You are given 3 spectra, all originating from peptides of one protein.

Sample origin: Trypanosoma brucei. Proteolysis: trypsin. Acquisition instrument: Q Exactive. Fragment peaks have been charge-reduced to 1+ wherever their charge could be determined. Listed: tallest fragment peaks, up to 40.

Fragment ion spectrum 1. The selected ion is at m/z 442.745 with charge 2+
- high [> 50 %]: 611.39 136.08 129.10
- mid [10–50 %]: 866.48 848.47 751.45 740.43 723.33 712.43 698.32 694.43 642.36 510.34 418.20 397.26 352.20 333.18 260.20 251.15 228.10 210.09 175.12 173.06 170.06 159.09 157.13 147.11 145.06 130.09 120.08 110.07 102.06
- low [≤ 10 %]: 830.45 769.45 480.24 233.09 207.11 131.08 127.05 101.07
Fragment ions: {"147.11": "y1 +K", "260.20": "y2 +L", "397.26": "y3 +H", "510.34": "y4 +L", "611.39": "y5 +T", "712.43": "y6 +T", "769.45": "y7 +G", "173.06": "b2 +DG", "129.10": "y1-18", "130.09": "y1-17", "694.43": "y6-18", "751.45": "y7-18", "145.06": "a2", "251.15": "LH internal", "352.20": "TLH internal", "110.07": "immonium H"}
Sequence: DGTTLHLK
Estimated confidence: 99%

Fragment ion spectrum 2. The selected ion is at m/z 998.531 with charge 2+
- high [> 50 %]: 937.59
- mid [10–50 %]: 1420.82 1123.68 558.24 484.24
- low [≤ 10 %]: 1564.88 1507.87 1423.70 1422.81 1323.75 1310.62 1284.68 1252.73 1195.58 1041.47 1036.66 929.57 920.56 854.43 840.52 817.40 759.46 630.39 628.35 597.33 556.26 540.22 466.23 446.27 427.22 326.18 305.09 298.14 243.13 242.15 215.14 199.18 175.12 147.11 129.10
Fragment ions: {"175.12": "y1 +R", "446.27": "y4 +AVT", "630.39": "y6 +AL", "840.52": "y8 +PL", "937.59": "y9 +P", "1036.66": "y10 +V", "1123.68": "y11 +S", "1252.73": "y12 +E", "1420.82": "y14 +PA", "1507.87": "y15 +S", "1564.88": "y16 +G", "920.56": "y9-17", "558.24": "b6-18", "1041.47": "b11-18", "298.14": "PAE internal", "305.09": "C(+57.02)GS internal", "484.24": "PAESV internal"}
Sequence: LGTC(+57.02)GSPAESVPPLALAVTR
Estimated confidence: 98%

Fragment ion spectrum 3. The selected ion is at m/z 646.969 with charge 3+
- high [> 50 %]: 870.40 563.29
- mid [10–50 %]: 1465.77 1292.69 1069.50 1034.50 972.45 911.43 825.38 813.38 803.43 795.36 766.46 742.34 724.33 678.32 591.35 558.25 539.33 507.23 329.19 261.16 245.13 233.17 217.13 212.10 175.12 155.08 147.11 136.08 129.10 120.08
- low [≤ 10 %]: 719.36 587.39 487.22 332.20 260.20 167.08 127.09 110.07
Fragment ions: {"147.11": "y1 +K", "563.29": "y5", "678.32": "y6 +D", "825.38": "y7 +F", "972.45": "y8 +F", "1069.50": "y9 +P", "487.22": "b5", "558.25": "b6 +A", "742.34": "b8 +PS", "813.38": "b9 +A", "870.40": "b10 +G", "129.10": "y1-18", "724.33": "b8-18", "795.36": "b9-18", "127.09": "GP-28 internal", "155.08": "GP internal", "217.13": "PF-28 internal", "245.13": "PF internal", "507.23": "PFFD internal", "120.08": "immonium F"}
Sequence: KGDADAPSAGPFFDPSTMK
Estimated confidence: 99%

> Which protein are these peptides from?
Nucleoside phosphorylase, putative (Tb08.29H22.830, Q57VZ2).

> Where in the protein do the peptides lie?
DGTTLHLK (21-28), KGDADAPSAGPFFDPSTMK (116-134), LGTCGSPAESVPPLALAVTR (138-157).

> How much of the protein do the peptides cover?
covered=47; length=341 residues; coverage=14%